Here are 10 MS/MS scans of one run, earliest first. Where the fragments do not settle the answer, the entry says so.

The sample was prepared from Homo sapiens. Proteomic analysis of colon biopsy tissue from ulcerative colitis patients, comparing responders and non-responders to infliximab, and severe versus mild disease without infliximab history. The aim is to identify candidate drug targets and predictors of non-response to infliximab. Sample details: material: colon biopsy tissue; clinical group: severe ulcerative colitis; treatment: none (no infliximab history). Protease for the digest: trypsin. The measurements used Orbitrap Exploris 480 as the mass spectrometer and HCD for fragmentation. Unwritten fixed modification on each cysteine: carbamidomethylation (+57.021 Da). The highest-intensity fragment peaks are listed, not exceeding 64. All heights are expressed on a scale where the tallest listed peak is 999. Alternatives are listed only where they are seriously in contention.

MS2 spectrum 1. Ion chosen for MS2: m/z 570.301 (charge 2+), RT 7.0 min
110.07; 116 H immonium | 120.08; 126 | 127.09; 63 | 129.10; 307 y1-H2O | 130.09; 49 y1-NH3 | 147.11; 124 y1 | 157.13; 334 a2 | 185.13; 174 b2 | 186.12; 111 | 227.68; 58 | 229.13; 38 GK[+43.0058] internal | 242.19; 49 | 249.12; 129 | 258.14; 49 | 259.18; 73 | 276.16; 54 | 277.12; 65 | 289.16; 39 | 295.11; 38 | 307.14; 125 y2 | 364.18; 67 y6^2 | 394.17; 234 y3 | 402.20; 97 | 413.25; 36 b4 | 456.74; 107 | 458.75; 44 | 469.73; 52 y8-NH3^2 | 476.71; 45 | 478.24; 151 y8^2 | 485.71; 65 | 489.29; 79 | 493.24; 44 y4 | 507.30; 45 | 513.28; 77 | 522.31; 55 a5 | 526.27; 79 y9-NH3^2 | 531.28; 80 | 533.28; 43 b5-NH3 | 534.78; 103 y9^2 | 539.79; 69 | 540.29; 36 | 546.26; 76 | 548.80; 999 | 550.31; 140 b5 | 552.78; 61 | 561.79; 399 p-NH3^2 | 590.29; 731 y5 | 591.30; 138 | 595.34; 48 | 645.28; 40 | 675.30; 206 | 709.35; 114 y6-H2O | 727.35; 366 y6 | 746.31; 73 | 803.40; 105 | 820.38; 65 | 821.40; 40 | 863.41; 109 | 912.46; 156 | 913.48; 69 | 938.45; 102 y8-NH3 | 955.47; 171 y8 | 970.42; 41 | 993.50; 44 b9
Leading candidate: ALGK[+43.0058]HPVSCK [90%]
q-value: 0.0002
Observed mass: 1138.587 Da

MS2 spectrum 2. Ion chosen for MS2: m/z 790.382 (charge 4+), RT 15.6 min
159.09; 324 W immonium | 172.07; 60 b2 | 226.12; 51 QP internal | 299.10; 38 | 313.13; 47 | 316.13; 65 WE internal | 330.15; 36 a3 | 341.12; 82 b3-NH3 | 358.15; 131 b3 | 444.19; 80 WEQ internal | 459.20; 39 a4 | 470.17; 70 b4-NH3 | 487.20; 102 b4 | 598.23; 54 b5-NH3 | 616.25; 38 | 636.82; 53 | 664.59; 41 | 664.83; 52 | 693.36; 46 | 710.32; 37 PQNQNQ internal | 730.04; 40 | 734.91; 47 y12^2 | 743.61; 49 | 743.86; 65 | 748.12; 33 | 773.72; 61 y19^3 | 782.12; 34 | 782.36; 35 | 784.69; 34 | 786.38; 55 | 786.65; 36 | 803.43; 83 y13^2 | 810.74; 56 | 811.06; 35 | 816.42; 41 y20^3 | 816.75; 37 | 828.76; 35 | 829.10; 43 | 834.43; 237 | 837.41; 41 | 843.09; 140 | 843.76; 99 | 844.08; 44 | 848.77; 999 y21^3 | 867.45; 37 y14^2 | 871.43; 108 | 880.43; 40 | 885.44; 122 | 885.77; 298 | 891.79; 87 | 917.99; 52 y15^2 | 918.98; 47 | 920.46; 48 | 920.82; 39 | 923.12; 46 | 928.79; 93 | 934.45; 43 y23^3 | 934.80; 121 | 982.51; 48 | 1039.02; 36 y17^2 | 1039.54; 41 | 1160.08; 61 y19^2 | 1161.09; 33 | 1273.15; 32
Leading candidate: GNWEQPQNQNQTQHK[+43.0058]QRPQATAEQIR [35%]
Observed mass: 3157.499 Da

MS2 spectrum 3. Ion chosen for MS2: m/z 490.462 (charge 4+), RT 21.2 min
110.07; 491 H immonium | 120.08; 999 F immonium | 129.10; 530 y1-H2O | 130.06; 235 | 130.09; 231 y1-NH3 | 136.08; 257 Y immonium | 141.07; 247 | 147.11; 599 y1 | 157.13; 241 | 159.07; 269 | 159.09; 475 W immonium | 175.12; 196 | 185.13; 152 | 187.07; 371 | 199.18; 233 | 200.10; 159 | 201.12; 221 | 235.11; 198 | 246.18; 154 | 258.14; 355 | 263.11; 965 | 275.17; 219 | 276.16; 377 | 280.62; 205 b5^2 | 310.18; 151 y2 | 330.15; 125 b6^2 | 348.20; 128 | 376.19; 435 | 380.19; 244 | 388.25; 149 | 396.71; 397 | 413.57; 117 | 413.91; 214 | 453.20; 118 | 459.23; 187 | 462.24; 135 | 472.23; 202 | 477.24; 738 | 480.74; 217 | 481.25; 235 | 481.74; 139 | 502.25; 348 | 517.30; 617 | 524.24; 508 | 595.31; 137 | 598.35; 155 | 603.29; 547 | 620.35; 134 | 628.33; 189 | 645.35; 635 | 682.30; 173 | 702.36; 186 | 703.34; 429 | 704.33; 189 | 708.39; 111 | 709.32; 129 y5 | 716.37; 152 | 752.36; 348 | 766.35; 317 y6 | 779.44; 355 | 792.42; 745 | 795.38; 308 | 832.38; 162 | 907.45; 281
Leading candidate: NHGHNVCSTWGN[+0.9840]FHYK [80%]
Observed mass: 1957.819 Da

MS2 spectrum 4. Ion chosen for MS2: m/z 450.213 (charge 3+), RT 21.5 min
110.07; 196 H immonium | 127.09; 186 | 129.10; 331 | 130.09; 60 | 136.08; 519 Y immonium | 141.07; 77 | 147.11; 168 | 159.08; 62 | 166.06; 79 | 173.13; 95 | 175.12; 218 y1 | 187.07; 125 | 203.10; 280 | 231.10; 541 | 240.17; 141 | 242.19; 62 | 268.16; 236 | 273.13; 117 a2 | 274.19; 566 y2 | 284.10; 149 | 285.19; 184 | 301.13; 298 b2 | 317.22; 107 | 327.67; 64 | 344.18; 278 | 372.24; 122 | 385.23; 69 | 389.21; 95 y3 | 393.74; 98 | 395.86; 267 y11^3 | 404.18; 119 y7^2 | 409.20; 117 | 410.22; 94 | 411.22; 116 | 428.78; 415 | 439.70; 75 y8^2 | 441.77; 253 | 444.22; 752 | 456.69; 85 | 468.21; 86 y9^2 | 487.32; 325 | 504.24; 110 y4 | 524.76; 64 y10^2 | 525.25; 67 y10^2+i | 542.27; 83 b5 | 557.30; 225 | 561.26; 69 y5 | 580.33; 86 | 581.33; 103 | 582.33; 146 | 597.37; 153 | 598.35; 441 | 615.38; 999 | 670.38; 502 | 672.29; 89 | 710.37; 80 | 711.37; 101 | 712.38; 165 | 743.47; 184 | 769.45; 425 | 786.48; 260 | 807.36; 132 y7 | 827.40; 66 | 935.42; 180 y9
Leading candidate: YHLGAYT[-18.0106]GDDVR [85%]
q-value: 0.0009
Observed mass: 1347.617 Da

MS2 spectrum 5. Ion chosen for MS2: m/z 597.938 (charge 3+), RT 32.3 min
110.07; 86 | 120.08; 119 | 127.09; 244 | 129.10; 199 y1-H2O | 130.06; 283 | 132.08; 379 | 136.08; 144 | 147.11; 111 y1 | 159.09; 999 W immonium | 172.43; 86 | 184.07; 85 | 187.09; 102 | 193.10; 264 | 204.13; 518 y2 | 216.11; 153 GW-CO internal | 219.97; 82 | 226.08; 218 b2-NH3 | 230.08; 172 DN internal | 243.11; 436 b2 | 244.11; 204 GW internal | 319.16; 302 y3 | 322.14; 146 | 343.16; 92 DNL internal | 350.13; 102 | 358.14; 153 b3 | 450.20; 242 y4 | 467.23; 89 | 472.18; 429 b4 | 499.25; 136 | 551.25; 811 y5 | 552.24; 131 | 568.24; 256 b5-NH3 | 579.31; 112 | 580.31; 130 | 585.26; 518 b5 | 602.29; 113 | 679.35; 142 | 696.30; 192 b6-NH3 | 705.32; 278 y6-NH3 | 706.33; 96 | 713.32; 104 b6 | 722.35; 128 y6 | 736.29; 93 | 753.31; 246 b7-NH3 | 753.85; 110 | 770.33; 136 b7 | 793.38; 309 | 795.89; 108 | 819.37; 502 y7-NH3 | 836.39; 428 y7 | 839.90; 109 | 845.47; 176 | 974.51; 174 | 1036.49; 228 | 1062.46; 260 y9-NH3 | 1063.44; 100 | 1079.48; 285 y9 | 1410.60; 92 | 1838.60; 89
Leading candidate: NQDNLQGWNK[+43.0058]TMDGK [90%]
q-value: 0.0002
Observed mass: 1790.792 Da

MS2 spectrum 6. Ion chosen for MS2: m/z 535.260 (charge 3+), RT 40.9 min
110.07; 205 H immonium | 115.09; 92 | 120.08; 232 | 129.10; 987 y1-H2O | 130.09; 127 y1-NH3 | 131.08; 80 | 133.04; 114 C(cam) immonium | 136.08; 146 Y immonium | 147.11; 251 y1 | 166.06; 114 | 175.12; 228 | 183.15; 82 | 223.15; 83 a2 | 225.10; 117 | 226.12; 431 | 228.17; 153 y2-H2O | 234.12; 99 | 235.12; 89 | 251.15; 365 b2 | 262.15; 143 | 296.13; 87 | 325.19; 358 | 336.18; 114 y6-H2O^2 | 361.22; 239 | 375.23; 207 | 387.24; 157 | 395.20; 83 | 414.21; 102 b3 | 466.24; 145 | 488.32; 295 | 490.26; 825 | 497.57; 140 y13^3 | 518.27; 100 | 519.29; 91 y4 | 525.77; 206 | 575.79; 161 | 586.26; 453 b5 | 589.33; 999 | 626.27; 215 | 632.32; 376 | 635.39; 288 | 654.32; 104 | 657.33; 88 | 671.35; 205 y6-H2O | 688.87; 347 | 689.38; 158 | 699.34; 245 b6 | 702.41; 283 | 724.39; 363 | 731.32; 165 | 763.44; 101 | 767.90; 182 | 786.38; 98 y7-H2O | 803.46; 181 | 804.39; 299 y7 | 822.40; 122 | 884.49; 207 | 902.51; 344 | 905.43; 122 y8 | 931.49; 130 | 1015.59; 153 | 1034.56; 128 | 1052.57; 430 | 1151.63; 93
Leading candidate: LHYGDLTDST[-18.0106]CLVK [50%]; alternatively LHYGDLTDS[-18.0106]TCLVK [30%]; alternatively LHYGDLTD[-18.0106]STCLVK [5%]
The fragments leave the site open.
Observed mass: 1602.758 Da

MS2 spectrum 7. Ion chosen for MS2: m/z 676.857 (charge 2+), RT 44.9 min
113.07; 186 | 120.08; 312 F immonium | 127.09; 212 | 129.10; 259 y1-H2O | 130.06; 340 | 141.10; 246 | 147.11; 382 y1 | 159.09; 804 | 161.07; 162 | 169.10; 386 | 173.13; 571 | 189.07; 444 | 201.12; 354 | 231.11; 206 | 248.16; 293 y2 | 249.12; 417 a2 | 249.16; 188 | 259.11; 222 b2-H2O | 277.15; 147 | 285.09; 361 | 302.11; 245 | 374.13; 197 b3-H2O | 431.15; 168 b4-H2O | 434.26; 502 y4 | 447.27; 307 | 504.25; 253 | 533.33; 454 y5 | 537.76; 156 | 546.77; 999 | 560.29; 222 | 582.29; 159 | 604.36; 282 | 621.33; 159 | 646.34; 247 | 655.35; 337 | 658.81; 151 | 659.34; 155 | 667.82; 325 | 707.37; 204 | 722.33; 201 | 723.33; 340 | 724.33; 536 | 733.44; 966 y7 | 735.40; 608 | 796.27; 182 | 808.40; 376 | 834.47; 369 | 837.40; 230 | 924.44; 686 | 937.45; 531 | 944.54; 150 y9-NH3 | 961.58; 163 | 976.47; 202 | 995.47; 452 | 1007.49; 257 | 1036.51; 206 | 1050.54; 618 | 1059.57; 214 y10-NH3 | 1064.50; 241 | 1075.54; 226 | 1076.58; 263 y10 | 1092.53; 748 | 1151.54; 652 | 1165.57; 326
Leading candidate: EFDGK[+43.0058]SLVSVTK [90%]
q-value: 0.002
Observed mass: 1351.699 Da

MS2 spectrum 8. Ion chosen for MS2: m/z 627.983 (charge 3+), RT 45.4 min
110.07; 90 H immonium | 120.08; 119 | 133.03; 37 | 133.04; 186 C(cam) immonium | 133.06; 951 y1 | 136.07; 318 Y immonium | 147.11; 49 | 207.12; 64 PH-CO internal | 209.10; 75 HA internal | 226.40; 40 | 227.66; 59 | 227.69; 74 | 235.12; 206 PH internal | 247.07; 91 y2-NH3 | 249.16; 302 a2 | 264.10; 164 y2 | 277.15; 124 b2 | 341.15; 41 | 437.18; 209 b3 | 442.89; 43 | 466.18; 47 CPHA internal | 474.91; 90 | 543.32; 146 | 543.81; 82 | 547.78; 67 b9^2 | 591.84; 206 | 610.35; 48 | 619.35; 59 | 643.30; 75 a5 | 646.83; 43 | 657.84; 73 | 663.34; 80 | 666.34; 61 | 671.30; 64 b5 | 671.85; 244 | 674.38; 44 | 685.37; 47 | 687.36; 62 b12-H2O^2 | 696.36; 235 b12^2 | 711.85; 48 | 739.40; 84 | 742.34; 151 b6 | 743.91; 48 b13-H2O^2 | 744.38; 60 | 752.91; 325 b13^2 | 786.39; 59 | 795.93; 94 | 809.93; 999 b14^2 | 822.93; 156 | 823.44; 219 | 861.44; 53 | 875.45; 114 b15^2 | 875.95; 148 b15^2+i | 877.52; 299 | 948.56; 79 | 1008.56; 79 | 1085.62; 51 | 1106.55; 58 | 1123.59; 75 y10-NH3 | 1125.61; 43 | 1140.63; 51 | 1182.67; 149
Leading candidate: YICPHAPVRPVTLNMN [99%]
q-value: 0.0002
Observed mass: 1880.927 Da

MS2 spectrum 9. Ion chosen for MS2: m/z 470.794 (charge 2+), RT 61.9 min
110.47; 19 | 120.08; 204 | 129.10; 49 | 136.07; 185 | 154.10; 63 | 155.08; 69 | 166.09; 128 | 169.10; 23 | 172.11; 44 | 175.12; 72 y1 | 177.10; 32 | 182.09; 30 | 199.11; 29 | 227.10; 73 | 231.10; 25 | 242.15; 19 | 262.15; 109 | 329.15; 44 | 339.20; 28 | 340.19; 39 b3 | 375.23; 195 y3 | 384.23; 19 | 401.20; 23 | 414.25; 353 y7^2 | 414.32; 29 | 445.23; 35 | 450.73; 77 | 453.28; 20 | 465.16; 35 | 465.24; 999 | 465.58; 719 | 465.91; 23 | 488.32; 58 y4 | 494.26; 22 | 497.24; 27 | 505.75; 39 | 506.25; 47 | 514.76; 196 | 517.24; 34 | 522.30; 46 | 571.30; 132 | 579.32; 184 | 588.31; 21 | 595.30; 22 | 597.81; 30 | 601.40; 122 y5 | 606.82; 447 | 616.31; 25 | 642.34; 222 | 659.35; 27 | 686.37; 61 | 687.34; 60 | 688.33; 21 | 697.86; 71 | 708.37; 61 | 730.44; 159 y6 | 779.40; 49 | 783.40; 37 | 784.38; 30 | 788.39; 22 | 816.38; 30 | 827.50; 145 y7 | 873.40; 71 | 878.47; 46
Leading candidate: IPELLSLR [98%]
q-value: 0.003
Observed mass: 939.573 Da

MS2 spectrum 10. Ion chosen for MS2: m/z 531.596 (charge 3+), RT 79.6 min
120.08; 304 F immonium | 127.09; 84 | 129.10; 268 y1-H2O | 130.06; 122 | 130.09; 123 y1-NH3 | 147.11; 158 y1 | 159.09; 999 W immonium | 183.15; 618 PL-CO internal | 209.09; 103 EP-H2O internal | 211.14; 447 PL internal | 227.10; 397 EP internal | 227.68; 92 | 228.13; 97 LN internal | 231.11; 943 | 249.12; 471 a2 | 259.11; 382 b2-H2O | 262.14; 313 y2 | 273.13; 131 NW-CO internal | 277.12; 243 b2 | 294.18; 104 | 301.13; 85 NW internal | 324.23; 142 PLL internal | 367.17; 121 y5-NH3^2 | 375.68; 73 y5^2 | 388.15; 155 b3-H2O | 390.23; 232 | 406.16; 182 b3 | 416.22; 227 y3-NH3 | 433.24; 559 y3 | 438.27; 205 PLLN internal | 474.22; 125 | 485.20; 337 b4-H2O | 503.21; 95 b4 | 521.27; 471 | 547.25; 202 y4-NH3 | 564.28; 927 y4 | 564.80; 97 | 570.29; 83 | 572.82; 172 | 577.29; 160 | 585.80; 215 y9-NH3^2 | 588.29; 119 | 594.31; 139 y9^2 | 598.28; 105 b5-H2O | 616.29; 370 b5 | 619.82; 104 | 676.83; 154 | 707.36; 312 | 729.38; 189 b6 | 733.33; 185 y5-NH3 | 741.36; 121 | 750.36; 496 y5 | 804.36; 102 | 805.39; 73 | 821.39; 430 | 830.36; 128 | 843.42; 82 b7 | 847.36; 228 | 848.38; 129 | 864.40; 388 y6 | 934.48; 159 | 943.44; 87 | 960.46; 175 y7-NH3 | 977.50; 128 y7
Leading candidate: EFEPLLNWMK[+43.0058]DK [90%]
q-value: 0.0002
Observed mass: 1591.766 Da